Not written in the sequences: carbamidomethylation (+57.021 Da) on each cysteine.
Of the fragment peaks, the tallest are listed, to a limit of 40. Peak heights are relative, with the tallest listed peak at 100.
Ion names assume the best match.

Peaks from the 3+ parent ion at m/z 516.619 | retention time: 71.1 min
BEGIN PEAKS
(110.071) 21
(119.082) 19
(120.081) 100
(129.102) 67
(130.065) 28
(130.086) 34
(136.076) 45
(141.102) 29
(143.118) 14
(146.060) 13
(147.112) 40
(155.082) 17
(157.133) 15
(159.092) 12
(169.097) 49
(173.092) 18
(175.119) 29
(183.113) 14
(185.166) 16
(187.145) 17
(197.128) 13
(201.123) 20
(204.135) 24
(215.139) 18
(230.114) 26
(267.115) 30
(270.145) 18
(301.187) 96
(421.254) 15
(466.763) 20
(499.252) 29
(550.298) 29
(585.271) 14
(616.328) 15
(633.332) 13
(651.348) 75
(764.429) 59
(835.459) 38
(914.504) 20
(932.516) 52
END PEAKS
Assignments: 175.119 y1, 421.254 y3, 550.298 y4, 651.348 y5, 764.429 y6, 835.459 y7, 932.516 y8, 466.763 y8^2, 230.114 b2, 616.328 b6, 633.332 y5-H2O, 914.504 y8-H2O, 499.252 b5-H2O, 141.102 int(PA-CO), 169.097 int(PA), 183.113 int(SL-H2O), 187.145 int(LT-CO), 197.128 int(VP), 201.123 int(SL), 215.139 int(LT), 120.081 immonium F
Peptide call: TQSSLVPALTEFVR
Est. probability: 99%
Modifications: none
Chemical formula: C69H114N18O22
Theoretical neutral mass: 1546.8355 Da
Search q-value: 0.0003
Source protein: Protein CutA (Cuta, Q9CQ89)
Measured neutral mass: 1546.835 Da
Order not fixed by the main ion series: T1-Q2, S3-V6, F12-V13

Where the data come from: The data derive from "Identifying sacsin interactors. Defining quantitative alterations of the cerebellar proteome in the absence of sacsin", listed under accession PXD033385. Organisms in this study: Homo sapiens and Mus musculus. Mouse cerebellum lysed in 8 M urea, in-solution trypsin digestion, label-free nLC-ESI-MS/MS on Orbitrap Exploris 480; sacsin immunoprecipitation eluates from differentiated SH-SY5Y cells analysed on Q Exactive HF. Recorded for this sample: strain: C57BL/6; material: cerebellum; genotype: wild type; extract: whole tissue lysate (8 M urea); method: Orbitrap Exploris 480. The enzyme used for digestion was trypsin. Fragmentation type: HCD.